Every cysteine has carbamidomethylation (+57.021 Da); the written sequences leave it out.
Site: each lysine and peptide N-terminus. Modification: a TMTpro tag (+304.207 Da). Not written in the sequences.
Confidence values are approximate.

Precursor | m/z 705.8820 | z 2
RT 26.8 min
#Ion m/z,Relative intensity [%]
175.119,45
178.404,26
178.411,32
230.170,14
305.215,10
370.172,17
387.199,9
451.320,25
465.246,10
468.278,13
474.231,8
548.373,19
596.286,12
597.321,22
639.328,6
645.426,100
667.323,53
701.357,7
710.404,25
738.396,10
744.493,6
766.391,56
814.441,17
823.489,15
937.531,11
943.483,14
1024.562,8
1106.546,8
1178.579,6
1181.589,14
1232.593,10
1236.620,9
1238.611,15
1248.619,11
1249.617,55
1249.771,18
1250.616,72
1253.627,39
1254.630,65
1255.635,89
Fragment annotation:
175.119	y1 +R
387.199	y3 +PD
474.231	y4 +S
701.357	y6 +LN
814.441	y7 +I
943.483	y8 +E
468.278	b1 +Y
597.321	b2 +E
710.404	b3 +I
823.489	b4 +L
937.531	b5 +N
1024.562	b6 +S
370.172	y3-17
305.215	intact tag
Top hit: YEILNSPDR (confidence 0.99)
PTMs: only the fixed ones; Calculated monoisotopic mass: 1409.7475 Da; Mass error: +1.4 ppm; Explained intensity: 22%; Bonds covered: 7 of 8; Protein: 14-3-3 protein epsilon (YWHAE, P62258); Taxon: Homo sapiens; Precursor neutral mass: 1409.749 Da; Specificity: one end was not made by the enzyme

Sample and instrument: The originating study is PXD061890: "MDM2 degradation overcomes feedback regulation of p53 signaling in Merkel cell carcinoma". The sample comes from Homo sapiens. Protease used: trypsin. Measured on Orbitrap Fusion Lumos (HCD).